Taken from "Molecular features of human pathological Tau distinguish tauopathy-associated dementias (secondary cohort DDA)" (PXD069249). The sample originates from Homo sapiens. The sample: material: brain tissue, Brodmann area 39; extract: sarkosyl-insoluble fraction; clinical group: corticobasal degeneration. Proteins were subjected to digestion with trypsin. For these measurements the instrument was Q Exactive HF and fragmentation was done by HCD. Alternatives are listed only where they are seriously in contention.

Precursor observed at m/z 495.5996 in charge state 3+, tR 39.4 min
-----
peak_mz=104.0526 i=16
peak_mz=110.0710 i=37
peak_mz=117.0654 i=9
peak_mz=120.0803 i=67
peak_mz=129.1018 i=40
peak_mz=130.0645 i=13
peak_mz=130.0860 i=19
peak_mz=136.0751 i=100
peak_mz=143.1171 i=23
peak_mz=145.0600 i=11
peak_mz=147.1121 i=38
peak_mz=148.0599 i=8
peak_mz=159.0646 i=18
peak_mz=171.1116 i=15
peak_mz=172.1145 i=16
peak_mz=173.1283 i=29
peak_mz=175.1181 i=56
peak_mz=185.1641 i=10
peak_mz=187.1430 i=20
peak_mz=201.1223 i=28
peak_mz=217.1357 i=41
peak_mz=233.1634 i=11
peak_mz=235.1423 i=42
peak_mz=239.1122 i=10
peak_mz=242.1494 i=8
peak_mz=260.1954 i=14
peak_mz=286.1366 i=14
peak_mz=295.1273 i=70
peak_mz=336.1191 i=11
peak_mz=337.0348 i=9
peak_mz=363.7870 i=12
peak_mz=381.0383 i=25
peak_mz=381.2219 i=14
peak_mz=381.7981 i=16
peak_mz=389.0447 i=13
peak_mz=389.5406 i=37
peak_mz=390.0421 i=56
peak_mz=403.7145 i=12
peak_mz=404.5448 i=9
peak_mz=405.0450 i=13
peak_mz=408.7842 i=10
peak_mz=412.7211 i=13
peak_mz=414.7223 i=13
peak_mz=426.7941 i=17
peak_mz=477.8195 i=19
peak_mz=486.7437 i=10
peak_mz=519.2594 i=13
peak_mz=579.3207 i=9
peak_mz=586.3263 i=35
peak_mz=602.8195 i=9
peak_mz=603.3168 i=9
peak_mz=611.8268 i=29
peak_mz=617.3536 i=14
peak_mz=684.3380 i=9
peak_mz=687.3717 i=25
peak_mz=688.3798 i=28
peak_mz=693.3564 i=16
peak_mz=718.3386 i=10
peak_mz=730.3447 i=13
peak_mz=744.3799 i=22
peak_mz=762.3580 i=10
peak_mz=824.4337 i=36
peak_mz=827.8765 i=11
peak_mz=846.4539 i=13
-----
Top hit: VYGDIIHTPAKDR
Estimated probability: 99%
Modifications: none
Molecular formula: C66H105N19O20
Calculated monoisotopic mass: 1483.7783 Da
Precursor mass error: -0.9 ppm
Matched intensity: 32%
Backbone bonds with an ion: 6 of 12
Taxon: Homo sapiens
Observed mass: 1483.777 Da
Ions assigned: 175.12 = y1; 586.33 = y5; 687.37 = y6; 824.43 = y7; 412.72 = y7++; 611.83 = y11++; 693.36 = y12++; 403.71 = y7-H2O++; 602.82 = y11-H2O++; 603.32 = y11-NH3++; 235.14 = a2; 286.14 = int. GDI; 336.12 = int. YGD; 110.07 = immonium H; 136.08 = immonium Y